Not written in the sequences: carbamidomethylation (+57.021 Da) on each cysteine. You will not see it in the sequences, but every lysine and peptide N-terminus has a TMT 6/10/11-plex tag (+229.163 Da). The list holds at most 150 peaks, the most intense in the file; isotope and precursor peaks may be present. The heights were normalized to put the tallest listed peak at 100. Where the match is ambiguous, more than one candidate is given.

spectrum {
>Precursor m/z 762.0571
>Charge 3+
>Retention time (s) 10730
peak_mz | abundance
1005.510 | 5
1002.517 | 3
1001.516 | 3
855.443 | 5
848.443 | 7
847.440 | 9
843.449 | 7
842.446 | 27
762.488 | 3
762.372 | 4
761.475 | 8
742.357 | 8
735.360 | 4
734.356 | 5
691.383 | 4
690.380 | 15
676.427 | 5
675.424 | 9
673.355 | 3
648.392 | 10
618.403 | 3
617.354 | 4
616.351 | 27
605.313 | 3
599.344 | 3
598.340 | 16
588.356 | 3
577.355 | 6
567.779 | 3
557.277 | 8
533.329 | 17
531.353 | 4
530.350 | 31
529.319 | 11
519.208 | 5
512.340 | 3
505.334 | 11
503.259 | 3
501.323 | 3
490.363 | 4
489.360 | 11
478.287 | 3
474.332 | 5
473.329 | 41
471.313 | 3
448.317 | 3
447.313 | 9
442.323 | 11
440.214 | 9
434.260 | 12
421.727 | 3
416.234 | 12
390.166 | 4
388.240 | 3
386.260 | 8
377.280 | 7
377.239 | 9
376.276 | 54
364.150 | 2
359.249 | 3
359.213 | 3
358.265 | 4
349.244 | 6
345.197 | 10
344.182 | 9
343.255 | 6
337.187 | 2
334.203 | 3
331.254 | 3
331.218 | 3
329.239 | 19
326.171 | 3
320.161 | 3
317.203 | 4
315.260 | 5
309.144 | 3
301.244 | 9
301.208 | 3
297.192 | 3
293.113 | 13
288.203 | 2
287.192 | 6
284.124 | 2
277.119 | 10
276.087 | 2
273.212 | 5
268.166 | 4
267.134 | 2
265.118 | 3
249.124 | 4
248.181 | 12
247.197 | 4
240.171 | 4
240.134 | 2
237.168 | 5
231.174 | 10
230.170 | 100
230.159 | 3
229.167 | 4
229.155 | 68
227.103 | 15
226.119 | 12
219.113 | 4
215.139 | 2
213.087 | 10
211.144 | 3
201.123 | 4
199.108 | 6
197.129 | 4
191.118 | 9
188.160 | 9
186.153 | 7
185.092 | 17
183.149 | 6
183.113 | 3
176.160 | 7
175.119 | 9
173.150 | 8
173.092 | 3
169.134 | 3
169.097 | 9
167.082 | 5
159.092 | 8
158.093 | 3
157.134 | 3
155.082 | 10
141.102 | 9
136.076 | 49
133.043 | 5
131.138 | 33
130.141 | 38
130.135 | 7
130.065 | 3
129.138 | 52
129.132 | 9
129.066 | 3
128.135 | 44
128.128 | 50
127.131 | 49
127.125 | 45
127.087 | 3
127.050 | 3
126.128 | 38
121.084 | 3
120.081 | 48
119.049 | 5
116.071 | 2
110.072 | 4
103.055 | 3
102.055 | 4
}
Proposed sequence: GEISPEYEAFELCGPK, almost certain
Mods: only the fixed ones; Monoisotopic mass: 2283.1499 Da; Error: -0.2 ppm; Share of listed intensity explained: 57%; Bond coverage: 10 of 15; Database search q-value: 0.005; Cleavage: one end was not made by the enzyme; Order not fixed by the main ion series: P5-E6, E8-L12
Ions assigned: 102.06 -> Imm-E, 120.08 -> Imm-F, 121.08 -> Imm-F 13C, 126.13 -> reporter, 127.13 -> reporter, 127.13 -> reporter, 128.13 -> reporter, 128.14 -> reporter, 129.13 -> reporter, 129.14 -> reporter, 130.14 -> reporter, 130.14 -> reporter, 131.14 -> reporter, 133.04 -> Imm-C(cam), 136.08 -> Imm-Y, 230.17 -> intact tag, 231.17 -> intact tag 13C, 237.17 -> y2 2+, 287.19 -> b1, 358.27 -> y1-H2O, 359.25 -> y1-NH3, 364.15 -> internal YEA, 376.28 -> y1, 377.28 -> y1 13C, 388.24 -> a2, 390.17 -> internal PEY, 416.23 -> b2, 473.33 -> y2, 474.33 -> y2 13C, 501.32 -> a3, 512.34 -> y3-H2O, 519.21 -> internal PEYE, 529.32 -> b3, 530.35 -> y3, 531.35 -> y3 13C, 588.36 -> a4, 598.34 -> b4-H2O, 599.34 -> b4-H2O 13C, 616.35 -> b4, 617.35 -> b4 13C, 673.36 -> y4-NH3, 690.38 -> y4, 691.38 -> y4 13C, 842.45 -> b6, 843.45 -> b6 13C, 1005.51 -> b7

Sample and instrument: Material from Emiliania huxleyi was analysed. The digesting enzyme was trypsin. The measurements used Q Exactive HF as the mass spectrometer and HCD for fragmentation.